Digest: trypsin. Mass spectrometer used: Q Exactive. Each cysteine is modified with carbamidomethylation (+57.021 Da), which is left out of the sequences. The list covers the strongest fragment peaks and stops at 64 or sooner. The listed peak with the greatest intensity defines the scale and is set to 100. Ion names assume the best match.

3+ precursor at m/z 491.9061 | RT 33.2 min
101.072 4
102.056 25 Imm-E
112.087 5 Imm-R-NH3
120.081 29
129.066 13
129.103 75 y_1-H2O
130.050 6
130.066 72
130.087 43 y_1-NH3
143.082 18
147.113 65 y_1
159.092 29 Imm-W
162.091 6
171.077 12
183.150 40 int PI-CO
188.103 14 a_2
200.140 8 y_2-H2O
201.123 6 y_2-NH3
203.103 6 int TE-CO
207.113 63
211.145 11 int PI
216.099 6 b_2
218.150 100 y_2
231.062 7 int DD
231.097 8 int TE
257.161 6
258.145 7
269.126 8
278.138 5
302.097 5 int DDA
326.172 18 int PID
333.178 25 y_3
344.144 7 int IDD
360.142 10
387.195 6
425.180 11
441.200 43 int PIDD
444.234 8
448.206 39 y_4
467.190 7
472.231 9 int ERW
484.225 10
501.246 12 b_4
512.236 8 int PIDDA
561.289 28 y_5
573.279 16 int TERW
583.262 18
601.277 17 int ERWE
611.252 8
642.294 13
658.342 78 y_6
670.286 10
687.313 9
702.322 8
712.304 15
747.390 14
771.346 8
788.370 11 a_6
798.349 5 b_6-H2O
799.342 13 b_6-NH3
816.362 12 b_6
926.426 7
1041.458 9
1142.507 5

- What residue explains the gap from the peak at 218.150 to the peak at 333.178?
  They sit 115.028 apart, and that matches aspartate (D) (residue mass 115.027).

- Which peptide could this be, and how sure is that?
  - NTERWEPIDDAK (0.99)